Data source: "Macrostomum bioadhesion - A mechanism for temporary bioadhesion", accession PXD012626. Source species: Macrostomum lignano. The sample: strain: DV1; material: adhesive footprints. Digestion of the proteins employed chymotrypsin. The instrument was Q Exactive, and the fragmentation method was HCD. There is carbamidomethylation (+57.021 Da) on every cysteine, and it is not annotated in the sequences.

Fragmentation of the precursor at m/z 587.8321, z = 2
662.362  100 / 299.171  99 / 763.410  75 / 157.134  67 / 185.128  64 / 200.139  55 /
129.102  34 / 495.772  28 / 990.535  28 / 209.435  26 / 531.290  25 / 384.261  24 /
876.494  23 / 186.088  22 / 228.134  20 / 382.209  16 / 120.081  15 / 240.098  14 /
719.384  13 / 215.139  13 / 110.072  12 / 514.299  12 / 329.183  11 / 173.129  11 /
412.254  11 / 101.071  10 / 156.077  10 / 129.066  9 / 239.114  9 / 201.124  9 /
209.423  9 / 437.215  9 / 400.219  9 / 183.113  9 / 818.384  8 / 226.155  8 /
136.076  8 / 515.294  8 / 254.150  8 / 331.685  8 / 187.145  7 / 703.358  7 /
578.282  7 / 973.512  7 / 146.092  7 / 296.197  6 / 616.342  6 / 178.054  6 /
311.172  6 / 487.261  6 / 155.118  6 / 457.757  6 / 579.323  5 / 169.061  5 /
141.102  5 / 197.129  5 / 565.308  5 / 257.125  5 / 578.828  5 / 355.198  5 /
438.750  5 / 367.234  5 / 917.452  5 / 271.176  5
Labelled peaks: 437.22: y3; 565.31: y4; 662.36: y5; 331.69: y5 2+; 763.41: y6; 382.21: y6 2+; 876.49: y7; 438.75: y7 2+; 990.54: y8; 495.77: y8 2+; 531.29: y9 2+; 185.13: b2; 299.17: b3; 412.25: b4; 973.51: y8-NH3; 487.26: y8-NH3 2+; 157.13: a2; 271.18: a3; 384.26: a4; 578.83: parent-H2O 2+; 579.32: parent-NH3 2+; 186.09: int. AN; 187.15: int. IT-CO; 197.13: int. IT-H2O; 200.14: int. NI-CO; 215.14: int. IT; 226.16: int. PK; 228.13: int. NI; 311.17: int. NIT-H2O; 329.18: int. NIT; 400.22: int. ANIT; 120.08: immonium F
Top hit: LANITPKRDF
Conf.: near certain
Precursor error: -0.8 ppm; Cleavage: one end was not made by the enzyme